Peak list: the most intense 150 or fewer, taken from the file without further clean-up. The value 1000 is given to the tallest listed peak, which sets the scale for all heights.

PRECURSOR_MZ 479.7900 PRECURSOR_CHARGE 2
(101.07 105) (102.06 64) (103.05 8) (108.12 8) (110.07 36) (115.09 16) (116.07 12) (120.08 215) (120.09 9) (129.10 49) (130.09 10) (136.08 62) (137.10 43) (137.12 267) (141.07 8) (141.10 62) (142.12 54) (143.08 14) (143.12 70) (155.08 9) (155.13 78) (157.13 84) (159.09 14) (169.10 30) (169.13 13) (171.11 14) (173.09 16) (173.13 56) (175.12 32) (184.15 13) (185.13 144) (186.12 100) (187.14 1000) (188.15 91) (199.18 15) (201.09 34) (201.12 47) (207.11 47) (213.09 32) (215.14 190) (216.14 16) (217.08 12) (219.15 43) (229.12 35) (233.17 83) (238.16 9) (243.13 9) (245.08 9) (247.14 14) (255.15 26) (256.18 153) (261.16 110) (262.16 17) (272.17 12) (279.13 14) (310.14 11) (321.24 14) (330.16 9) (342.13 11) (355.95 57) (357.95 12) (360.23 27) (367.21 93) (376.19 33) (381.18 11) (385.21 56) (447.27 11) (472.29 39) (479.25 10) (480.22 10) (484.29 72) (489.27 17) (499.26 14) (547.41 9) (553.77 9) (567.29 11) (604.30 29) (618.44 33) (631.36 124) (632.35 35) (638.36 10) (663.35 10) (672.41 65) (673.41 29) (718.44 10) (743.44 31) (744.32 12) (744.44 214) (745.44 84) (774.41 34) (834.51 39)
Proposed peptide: TIIFVETK[+8.0142]
Probability correct: 0.99
Modifications: a heavy SILAC label on K8 | Calculated mass: 957.5626 Da | Precursor error: +2.9 ppm | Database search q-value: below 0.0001 | From protein: Probable ATP-dependent RNA helicase DDX17 (DDX17, Q92841) | Protein positions: 421-428 | Precursor neutral mass: 957.565 Da | Order not shown by the fragments: T1-I2
Labelled peaks:
* 102.06 = immonium E
* 120.08 = immonium F
* 137.12 = y1-H2O
* 155.13 = y1
* 187.14 = a2
* 188.15 = a2 13C
* 201.12 = int VE-CO
* 215.14 = b2
* 216.14 = b2 13C
* 219.15 = int FV-CO
* 229.12 = int VE
* 233.17 = int IF-CO
* 238.16 = y2-H2O
* 247.14 = int FV
* 256.18 = y2
* 261.16 = int IF
* 262.16 = int IF 13C
* 330.16 = int VET
* 360.23 = int IFV
* 367.21 = y3-H2O
* 376.19 = int FVE
* 385.21 = y3
* 484.29 = y4
* 489.27 = int IFVE
* 631.36 = y5
* 744.44 = y6
* 745.44 = y6 13C

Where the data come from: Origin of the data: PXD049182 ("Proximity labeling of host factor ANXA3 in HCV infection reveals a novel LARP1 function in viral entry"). Conditions of this sample: organism: Homo sapiens; hepatitis C virus; strain: Huh7.5; material: cell lysate streptavidin pull-down; extract: biotinylated proteins, streptavidin enrichment, in-gel trypsin digest. Protease used: trypsin. How were the spectra acquired? On Q Exactive, using HCD.